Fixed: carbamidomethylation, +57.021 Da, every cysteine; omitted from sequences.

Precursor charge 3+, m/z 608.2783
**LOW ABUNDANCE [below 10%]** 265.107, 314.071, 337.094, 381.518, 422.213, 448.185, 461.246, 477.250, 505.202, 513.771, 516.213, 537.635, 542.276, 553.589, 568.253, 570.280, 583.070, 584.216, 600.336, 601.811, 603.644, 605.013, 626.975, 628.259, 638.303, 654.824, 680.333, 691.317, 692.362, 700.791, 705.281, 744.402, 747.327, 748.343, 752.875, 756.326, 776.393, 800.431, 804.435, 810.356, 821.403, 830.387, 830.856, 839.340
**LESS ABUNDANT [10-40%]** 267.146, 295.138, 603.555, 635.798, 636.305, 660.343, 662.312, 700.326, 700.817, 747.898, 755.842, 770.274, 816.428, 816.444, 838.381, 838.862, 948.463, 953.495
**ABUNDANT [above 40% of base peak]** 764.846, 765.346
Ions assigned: 461.246 (y3+ +WQK); 660.343 (y6+ +GAA); 816.444 (y8+ +GV); 953.495 (y9+ +H); 477.250 (y9++); 570.280 (y11++ +DA); 635.798 (y12++ +M); 700.326 (y13++ +E); 764.846 (y14++ +E); 838.381 (y15++ +F); 295.138 (b2+ +FF); 838.862 (b15++); 691.317 (y13-H2O++); 755.842 (y14-H2O++); 756.326 (y14-NH3++); 267.146 (a2+); 636.305 (y12++ 13C); 765.346 (y14++ 13C)
Leading candidate: FFEEMDAHGVGAAWQK
Confidence in the match: very strong, 99%
Other possibilities: none found
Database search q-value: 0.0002
From protein: Methionine aminopeptidase 1, mitochondrial (NEF87_003172, A0ABY6HVJ2)
Taxon: Candidatus Lokiarchaeum
Observed mass: 1821.813 Da
Residues the ladder does not order: D6-A7, G9-V10, G11-A13, W14-Q15

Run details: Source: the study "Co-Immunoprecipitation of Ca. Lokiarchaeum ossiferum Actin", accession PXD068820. The biological source of the sample is Candidatus Lokiarchaeum ossiferum. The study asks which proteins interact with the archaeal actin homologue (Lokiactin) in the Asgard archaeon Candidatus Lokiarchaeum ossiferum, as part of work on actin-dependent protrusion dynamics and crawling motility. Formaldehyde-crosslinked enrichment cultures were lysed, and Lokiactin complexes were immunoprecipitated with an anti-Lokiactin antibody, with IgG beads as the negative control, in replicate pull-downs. Recorded for this sample: material: formaldehyde-crosslinked cell lysate; treatment: IgG beads (control); extract: immunoprecipitation, on-bead digest. enzyme=trypsin. Instrument: timsTOF HT.